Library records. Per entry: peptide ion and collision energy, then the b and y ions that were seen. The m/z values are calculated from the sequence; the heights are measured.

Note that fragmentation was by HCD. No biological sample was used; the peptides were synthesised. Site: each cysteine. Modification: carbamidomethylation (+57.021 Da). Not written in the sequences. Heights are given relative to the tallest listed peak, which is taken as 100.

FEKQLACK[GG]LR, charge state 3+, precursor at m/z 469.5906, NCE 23
1002.551: 3.0 "y7";
877.424: 3.0 "b7";
874.493: 3.0 "y6";
761.409: 23.0 "y5";
717.393: 18.0 "b6";
690.372: 100.0 "y4";
646.356: 19.0 "b5";
630.348: 60.0 "y9++";
616.826: 4.0 "b9++";
565.827: 96.0 "y8++";
560.284: 14.0 "b8++";
533.272: 12.0 "b4";
530.341: 31.0 "y3";
501.779: 4.0 "y7++";
439.215: 7.0 "b7++";
437.750: 8.0 "y6++";
405.213: 3.0 "b3";
381.208: 14.0 "y5++";
359.200: 22.0 "b6++";
345.689: 25.0 "y4++";
323.682: 9.0 "b5++";
288.203: 26.0 "y2";
277.118: 22.0 "b2";
265.674: 3.0 "y3++";
175.119: 12.0 "y1"

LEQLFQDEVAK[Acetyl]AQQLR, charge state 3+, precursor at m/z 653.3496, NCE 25
1173.579: 25.0 "b10";
1102.542: 29.0 "b9";
1003.473: 43.0 "b8";
874.430: 9.0 "b7";
858.457: 27.0 "y14++";
856.500: 83.0 "y7";
785.463: 57.0 "y6";
759.404: 10.0 "b6";
737.886: 8.0 "y12++";
672.346: 8.0 "b11++";
631.345: 11.0 "b5";
615.357: 100.0 "y5";
544.320: 49.0 "y4";
484.277: 24.0 "b4";
478.288: 9.0 "y8++";
428.754: 38.0 "y7++";
416.262: 29.0 "y3";
393.235: 23.0 "y6++";
371.193: 24.0 "b3";
288.203: 9.0 "y2";
243.134: 12.0 "b2";
175.119: 10.0 "y1"

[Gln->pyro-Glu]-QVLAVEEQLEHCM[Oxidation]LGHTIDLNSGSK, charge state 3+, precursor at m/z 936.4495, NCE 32
1685.773: 1.0 "y15";
1548.714: 1.0 "y14";
1388.684: 1.0 "y13";
1259.627: 1.0 "b11";
1242.578: 4.0 "y22++";
1241.648: 3.0 "y12";
1207.060: 7.0 "y21++";
1157.526: 16.0 "y20++";
1128.564: 7.0 "y11";
1093.004: 7.0 "y19++";
1071.543: 5.0 "y10";
1028.483: 3.0 "y18++";
987.956: 5.0 "b17++";
964.454: 7.0 "y17++";
937.432: 8.0 "b16++";
934.484: 13.0 "y9";
907.912: 6.0 "y16++";
843.390: 11.0 "y15++";
833.436: 10.0 "y8";
774.861: 4.0 "y14++";
752.383: 2.0 "b7";
720.352: 14.0 "y7";
694.846: 1.0 "y13++";
623.340: 4.0 "b6";
621.328: 1.0 "y12++";
605.325: 17.0 "y6";
536.275: 3.0 "y10++";
494.297: 18.0 "b5";
492.241: 12.0 "y5";
395.229: 82.0 "b4";
378.198: 12.0 "y4";
324.192: 100.0 "b3";
291.166: 6.0 "y3";
234.145: 4.0 "y2";
211.108: 1.0 "b2";
147.113: 5.0 "y1"

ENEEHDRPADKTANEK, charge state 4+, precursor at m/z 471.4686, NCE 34
691.345: 12.0 "y12++";
622.815: 10.0 "y11++";
597.245: 9.0 "b10++";
585.275: 13.0 "y15+++";
579.587: 7.0 "b15+++";
565.302: 12.0 "y10++";
562.283: 36.0 "y5";
504.246: 9.0 "y13+++";
487.251: 7.0 "y9++";
461.235: 100.0 "y4";
415.546: 8.0 "y11+++";
390.198: 27.0 "y3";
281.645: 10.0 "y5++";
276.155: 11.0 "y2";
244.093: 7.0 "b2";
147.113: 25.0 "y1"

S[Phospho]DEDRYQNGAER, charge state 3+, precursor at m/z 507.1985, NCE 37
837.385: 6.0 "y7";
676.795: 17.0 "y11++";
674.322: 11.0 "y6";
619.281: 34.0 "y10++";
554.760: 37.0 "y9++";
546.263: 60.0 "y5";
497.247: 21.0 "y8++";
432.220: 100.0 "y4";
375.199: 16.0 "y3";
304.162: 19.0 "y2";
175.119: 51.0 "y1"

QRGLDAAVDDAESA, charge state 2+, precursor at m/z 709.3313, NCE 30
1241.576: 41.0 "b12";
1112.533: 37.0 "b11";
1041.496: 44.0 "b10";
926.469: 35.0 "b9";
811.442: 80.0 "b8";
712.374: 100.0 "b7";
641.337: 24.0 "b6";
621.291: 14.0 "b12++";
570.299: 33.0 "b5";
556.770: 32.0 "b11++";
521.252: 84.0 "b10++";
463.738: 13.0 "b9++";
406.225: 23.0 "b8++";
356.690: 17.0 "b7++";
306.130: 13.0 "y3";
177.087: 51.0 "y2"

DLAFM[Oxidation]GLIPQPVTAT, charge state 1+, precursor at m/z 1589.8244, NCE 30
1102.560: 3.0 "b10";
877.449: 12.0 "b8";
826.467: 11.0 "y8";
764.365: 40.0 "b7";
713.383: 77.0 "y7";
651.281: 22.0 "b6";
616.330: 3.0 "y6";
488.271: 100.0 "y5";
447.224: 4.0 "b4";
300.155: 6.0 "b3";
292.150: 8.0 "y3";
229.118: 2.0 "b2"